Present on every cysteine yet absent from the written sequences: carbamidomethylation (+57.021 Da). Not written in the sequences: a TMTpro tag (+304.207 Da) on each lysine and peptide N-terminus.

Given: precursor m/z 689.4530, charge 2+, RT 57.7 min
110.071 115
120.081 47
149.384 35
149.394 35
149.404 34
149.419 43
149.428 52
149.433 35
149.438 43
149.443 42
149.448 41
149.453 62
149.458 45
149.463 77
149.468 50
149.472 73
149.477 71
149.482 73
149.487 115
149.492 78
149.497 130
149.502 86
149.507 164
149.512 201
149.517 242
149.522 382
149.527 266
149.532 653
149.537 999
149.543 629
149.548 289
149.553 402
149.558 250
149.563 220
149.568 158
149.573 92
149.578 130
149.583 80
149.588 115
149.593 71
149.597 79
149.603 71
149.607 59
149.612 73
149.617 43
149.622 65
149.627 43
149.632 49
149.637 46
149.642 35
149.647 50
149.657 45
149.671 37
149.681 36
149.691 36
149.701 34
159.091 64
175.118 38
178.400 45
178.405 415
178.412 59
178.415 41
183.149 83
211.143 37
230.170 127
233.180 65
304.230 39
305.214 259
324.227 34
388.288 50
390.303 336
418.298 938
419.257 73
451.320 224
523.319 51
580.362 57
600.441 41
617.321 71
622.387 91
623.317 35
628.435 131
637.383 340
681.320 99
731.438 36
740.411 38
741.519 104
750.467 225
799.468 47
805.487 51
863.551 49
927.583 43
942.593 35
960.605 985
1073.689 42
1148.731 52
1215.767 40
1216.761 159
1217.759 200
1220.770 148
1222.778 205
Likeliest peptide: LPLLGEK, probability 60% or LPILGEK, probability 30% or IPLIGEK, probability 5%
The sequence fits with Ile and with Leu.
Peak labels (top candidate): y1+ (451.320), y2+ (580.362), y3+ (637.383), y4+ (750.467), y5+ (863.551), y6+ (960.605), b1+ (418.298), b3+ (628.435), b4+ (741.519), b6+ (927.583), y6-H2O+ (942.593), a1+ (390.303), a3+ (600.441), int(PLL) (324.227), cleaved tag (305.214)

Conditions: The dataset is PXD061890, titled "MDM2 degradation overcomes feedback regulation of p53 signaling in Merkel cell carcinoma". Organism(s): Homo sapiens. The study tests whether degrading MDM2 (KTX-049, KT-253) activates p53 more potently than inhibiting it (DS-3032) in Merkel cell carcinoma. In this dataset, virus-positive MCC cell lines MKL-1 and WaGa were treated in triplicate with DMSO, KTX-049 or DS-3032 for 1 or 24 h. Their proteomes were profiled by TMT multiplexing, with each run being one fraction of a cell-line plex. The digesting enzyme was trypsin. For these measurements the instrument was Orbitrap Fusion Lumos and fragmentation was done by HCD.